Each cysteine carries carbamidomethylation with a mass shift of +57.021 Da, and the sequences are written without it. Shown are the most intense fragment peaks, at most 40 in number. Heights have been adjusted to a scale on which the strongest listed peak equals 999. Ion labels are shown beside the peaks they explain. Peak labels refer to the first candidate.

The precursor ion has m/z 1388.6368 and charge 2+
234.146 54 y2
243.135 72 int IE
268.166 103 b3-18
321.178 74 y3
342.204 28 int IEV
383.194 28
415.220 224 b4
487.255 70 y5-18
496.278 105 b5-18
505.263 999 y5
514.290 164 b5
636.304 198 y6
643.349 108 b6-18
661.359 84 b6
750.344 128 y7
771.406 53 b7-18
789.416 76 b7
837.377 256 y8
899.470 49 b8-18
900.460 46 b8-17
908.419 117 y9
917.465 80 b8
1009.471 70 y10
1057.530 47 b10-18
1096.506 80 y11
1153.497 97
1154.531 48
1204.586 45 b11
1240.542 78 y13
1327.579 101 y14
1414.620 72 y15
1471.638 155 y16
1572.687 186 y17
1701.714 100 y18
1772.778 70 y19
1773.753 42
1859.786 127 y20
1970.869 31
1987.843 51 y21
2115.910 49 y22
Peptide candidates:
1) ATIEVFQQSAETGSSSGSTASNMPSSSK, 99%
Elemental formula: C112H182N32O48S; Theoretical neutral mass: 2775.2505 Da; Precursor error: +3.1 ppm; Backbone bonds with an ion: 21 of 27; Protein's organism: Homo sapiens; Residues whose order the peaks leave open: A1-E4, S16-G17, P24-S25, S27-K28

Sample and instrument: The sample was prepared from Homo sapiens. Cleavage enzyme: trypsin. Frag. method: HCD.